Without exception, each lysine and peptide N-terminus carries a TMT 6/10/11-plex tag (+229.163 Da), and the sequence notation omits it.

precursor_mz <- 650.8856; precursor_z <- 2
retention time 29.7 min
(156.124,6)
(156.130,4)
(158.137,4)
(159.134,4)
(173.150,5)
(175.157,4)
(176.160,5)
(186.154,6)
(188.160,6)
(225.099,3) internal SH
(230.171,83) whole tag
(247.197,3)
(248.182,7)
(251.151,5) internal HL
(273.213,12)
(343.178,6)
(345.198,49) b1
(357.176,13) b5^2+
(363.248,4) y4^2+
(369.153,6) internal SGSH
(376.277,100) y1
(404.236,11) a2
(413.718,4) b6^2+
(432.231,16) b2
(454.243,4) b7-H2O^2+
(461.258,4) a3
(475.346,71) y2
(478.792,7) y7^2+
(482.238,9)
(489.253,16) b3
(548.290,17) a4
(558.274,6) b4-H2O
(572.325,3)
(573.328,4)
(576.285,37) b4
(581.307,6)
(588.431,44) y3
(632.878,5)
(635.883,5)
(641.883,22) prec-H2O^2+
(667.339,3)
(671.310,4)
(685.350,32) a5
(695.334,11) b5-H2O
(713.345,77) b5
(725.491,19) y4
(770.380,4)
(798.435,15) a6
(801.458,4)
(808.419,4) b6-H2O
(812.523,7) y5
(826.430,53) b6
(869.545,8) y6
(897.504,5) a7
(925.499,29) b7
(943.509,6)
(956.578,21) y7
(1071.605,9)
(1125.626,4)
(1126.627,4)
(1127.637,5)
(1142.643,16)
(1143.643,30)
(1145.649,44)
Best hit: DSGSHLVK, probability 99%
Formula: C51[13C]8H99N13[15N]2O17 | Explained intensity: 77% | Bonds covered: 7 of 7 | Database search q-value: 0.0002 | Neutral mass: 1299.757 Da

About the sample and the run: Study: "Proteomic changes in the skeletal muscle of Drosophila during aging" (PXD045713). Sampled organism(s): Drosophila melanogaster. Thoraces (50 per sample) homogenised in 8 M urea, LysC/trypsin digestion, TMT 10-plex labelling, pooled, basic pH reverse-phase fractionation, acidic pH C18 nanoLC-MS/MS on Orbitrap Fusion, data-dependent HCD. Sample conditions: run type: fraction series; strain: w1118; material: thorax (skeletal muscle), male; mixed conditions: age 1 week and 8 weeks; fraction: 13. Cleavage enzyme: trypsin. The instrument was Orbitrap Fusion, and the fragmentation method was HCD.